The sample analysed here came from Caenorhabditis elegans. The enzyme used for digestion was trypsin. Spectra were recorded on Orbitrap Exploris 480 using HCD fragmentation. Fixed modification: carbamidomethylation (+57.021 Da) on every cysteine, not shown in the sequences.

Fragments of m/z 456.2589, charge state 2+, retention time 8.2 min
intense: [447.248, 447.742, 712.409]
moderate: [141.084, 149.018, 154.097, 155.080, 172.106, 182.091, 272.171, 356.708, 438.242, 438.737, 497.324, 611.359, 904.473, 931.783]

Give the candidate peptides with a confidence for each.
QATGGPKPR (strong, 90%)

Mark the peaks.
272.171 is y2; 497.324 is y4; 611.359 is y6; 712.409 is y7; 356.708 is y7++; 182.091 is b2-H2O; 172.106 is a2; 447.248 is p-H2O++; 447.742 is p-NH3++; 155.080 is int GP

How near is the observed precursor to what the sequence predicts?
Calculation gives m/z 456.2565, hence an error of +5.2 ppm.

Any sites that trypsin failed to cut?
No.